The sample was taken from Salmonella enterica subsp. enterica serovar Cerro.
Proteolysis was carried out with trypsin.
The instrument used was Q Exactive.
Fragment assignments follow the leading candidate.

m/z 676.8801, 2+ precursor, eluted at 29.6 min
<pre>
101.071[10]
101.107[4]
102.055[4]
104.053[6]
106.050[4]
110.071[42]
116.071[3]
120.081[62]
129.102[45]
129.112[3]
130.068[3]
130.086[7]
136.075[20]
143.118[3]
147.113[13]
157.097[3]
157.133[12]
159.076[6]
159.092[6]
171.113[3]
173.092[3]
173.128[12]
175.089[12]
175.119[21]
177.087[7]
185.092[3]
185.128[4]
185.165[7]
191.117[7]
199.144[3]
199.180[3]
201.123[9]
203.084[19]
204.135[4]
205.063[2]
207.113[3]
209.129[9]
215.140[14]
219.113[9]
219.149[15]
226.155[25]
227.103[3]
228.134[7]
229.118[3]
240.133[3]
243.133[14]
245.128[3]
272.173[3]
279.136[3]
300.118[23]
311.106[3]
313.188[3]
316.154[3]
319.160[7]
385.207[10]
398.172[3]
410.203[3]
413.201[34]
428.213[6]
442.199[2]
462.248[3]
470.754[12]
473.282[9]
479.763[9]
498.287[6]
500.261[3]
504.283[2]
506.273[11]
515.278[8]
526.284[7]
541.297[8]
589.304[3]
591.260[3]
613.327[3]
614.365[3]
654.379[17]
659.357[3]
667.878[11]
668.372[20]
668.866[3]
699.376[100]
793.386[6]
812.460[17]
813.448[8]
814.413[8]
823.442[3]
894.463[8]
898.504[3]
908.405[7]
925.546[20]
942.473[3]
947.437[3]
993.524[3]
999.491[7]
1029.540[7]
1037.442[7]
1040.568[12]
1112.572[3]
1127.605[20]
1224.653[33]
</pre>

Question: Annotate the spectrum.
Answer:
m/z 175.12: y1 +R
m/z 473.28: y4 +LQG
m/z 699.38: y6 +PE
m/z 812.46: y7 +I
m/z 925.55: y8 +L
m/z 1040.57: y9 +D
m/z 1127.61: y10 +S
m/z 1224.65: y11 +P
m/z 226.16: b2 +KP
m/z 313.19: b3 +S
m/z 428.21: b4 +D
m/z 541.30: b5 +L
m/z 654.38: b6 +I
m/z 209.13: b2-NH3
m/z 410.20: b4-H2O
m/z 101.11: a1
m/z 667.88: parent-H2O(2+)
m/z 668.37: parent-NH3(2+)
m/z 300.12: int. PSD
m/z 413.20: int. PSDL
m/z 526.28: int. PSDLI
m/z 101.07: Q immonium
m/z 102.06: E immonium
m/z 129.11: R immonium

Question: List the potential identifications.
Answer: KPSDLIPELQGR
Certainty: 99%

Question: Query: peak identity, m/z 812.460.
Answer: The ion y7 gives the peak at m/z 812.460; it corresponds to the last 7 residues (IPELQGR), charge 1+.